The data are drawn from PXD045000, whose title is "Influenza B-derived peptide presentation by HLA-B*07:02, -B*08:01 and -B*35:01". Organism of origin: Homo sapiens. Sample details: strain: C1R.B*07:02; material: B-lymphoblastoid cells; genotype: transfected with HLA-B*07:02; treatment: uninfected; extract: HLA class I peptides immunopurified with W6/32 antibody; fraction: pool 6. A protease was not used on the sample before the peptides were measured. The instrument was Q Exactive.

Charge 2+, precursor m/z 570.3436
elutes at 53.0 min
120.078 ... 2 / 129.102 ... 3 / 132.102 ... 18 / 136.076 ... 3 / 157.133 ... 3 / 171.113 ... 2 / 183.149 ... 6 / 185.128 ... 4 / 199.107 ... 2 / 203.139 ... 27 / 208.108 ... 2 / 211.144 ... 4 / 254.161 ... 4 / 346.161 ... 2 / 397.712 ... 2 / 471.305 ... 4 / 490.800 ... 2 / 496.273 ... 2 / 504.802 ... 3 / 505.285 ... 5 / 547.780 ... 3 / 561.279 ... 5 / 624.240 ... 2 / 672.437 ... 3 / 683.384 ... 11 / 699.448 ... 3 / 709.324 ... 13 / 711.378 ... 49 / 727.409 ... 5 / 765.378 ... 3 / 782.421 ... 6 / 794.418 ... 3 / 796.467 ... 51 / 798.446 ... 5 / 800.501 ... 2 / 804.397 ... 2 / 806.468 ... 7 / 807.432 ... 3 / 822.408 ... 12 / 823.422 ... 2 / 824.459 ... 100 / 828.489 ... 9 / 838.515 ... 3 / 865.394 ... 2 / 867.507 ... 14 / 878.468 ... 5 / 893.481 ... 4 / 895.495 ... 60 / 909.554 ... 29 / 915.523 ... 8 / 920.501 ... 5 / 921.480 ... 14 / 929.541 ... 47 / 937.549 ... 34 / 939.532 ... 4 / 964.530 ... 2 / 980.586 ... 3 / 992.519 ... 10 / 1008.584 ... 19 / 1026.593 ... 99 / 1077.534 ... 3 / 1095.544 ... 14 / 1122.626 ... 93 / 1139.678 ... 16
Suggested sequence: IPTERNLLAL
Posterior probability: 0.99
Chemical formula: C51H90N14O15
Mass error: +1.4 ppm
Explained intensity: 61%
Bond coverage: 8 of 9
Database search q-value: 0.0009
Organism: Homo sapiens
Observed mass: 1138.673 Da
Order not shown by the fragments: R5-N6
Fragment matches: 132.10 = y1 | 171.11 = int(PT-CO) | 183.15 = a2 | 185.13 = y2-H2O | 199.11 = int(PT) | 203.14 = y2 | 211.14 = b2 | 505.29 = y9-NH3^2+ | 683.38 = a6 | 699.45 = y6 | 711.38 = b6 | 796.47 = a7 | 807.43 = b7-NH3 | 824.46 = b7 | 828.49 = y7 | 909.55 = a8 | 929.54 = y8 | 937.55 = b8 | 980.59 = a9 | 1008.58 = b9 | 1026.59 = y9 | 1139.68 = precursor